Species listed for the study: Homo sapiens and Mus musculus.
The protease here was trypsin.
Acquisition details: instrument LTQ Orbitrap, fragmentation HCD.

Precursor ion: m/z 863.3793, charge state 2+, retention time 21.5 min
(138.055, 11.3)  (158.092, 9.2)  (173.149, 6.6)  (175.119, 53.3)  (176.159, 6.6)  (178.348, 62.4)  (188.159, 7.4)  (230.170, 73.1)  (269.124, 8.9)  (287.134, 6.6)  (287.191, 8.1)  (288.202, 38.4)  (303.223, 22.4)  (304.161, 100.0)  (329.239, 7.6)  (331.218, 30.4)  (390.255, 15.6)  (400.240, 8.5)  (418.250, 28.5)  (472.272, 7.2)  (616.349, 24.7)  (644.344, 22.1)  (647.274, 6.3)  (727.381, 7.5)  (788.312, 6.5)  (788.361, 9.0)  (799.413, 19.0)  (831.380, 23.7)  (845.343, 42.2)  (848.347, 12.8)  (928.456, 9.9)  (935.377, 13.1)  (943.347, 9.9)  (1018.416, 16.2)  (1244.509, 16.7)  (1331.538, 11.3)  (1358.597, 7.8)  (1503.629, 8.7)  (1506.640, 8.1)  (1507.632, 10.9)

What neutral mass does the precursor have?
Multiplying (m/z − 1.00728) by 2 gives a neutral mass of 1724.744 Da.

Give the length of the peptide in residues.
Length: 13 residues.

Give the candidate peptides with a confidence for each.
* (tmt)-TSPEM(ox)SNSNNDER, 99%

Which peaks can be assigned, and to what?
158.09 -> y_1-NH3 | 175.12 -> y_1 | 230.17 -> cleaved tag | 287.13 -> y_2-NH3 | 303.22 -> a_1 | 304.16 -> y_2 | 331.22 -> b_1 | 390.26 -> a_2 | 400.24 -> b_2-H2O | 418.25 -> b_2 | 616.35 -> a_4 | 644.34 -> b_4 | 647.27 -> y_5 | 727.38 -> b_5-CH4SO | 831.38 -> p-CH4SO^2+ | 848.35 -> y_7 | 928.46 -> b_7-CH4SO | 935.38 -> y_8 | 1018.42 -> y_9-CH4SO | 1244.51 -> y_11-CH4SO | 1331.54 -> y_12-CH4SO | 1358.60 -> b_11-CH4SO

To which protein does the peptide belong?
Telomere-associated protein RIF1 (RIF1, Q5UIP0, Homo sapiens), residues 1161 to 1173.

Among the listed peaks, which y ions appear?
y1, y2, y5, y7 and y8.